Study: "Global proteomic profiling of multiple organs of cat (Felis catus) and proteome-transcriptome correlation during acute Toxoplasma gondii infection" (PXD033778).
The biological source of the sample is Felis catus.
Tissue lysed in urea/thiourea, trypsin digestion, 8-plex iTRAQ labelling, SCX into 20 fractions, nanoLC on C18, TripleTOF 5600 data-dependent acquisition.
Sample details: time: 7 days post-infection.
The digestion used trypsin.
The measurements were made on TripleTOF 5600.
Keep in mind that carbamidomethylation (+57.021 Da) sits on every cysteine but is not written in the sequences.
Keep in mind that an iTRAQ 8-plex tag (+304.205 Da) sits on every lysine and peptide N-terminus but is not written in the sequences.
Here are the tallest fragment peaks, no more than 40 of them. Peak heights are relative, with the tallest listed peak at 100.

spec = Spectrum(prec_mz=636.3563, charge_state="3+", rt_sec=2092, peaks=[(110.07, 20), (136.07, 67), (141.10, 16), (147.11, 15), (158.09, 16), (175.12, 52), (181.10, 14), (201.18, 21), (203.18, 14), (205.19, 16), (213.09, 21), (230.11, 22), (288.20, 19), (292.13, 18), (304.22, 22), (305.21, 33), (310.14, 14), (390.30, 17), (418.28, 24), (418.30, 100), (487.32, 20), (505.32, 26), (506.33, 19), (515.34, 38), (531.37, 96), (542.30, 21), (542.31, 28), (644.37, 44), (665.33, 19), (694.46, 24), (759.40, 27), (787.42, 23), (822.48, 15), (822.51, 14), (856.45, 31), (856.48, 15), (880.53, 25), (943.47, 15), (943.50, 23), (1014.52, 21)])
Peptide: IIYQAASPDEGALVR
Certainty: 0.99
Theoretical neutral mass: 1906.0467 Da
Mass error: +0.2 ppm
Intensity explained: 56%
Bonds covered: 10 of 14
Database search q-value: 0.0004
Observed mass: 1906.047 Da
Order taken from the database: Y3-Q4, G11-V14
Peak identities: 175.12 = y1; 515.34 = y5; 644.37 = y6; 759.40 = y7; 856.45 = y8; 943.50 = y9; 1014.52 = y10; 418.30 = b1; 531.37 = b2; 822.51 = b4; 158.09 = y1-NH3; 390.30 = a1; 213.09 = internal PD; 230.11 = internal AAS; 292.13 = internal YQ; 136.07 = Y immonium